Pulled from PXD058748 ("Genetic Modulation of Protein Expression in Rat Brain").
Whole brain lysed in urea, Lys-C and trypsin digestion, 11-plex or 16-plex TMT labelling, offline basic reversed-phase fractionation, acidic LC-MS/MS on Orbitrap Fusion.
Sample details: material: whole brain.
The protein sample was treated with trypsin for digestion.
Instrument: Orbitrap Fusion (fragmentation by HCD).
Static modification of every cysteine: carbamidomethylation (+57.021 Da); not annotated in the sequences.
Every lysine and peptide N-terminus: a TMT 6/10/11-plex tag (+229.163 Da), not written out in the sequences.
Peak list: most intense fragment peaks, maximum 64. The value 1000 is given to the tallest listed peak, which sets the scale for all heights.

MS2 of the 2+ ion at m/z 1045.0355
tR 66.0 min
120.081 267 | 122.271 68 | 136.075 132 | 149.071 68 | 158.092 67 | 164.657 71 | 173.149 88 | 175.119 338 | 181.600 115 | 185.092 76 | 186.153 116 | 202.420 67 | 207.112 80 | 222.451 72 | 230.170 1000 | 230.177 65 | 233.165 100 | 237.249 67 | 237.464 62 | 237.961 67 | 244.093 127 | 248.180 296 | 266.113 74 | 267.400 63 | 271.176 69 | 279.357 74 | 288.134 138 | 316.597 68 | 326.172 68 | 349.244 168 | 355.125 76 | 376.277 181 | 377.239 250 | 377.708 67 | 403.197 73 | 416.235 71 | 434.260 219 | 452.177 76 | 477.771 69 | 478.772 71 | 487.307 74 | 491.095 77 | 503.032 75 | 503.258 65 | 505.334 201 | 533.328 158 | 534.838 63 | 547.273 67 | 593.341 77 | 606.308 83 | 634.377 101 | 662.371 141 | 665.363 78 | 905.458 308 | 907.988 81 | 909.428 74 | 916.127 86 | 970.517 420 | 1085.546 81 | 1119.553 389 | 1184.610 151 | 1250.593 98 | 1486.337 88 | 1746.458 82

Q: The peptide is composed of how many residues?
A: A total of 16 residues.

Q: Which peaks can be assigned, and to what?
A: intact tag 230.170, y_8 970.517, b_8 1119.553, y_1 175.119, b_6 905.458, F immonium 120.081, b_1 377.239, b_2 434.260, a_3 505.334, a_1 349.244, b_3 533.328, y_10 1184.610, b_4 662.371, internal QD 244.093, a_4 634.377, b_9 1250.593, y_9 1085.546, y_5 593.341, y_2-NH3 271.176, y_1-NH3 158.092

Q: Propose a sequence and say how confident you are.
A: FGVEQDVDMVFASFIR
Posterior probability: 0.99

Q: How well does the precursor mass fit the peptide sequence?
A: The theoretical m/z is 1045.0349, which gives an error of +0.5 ppm.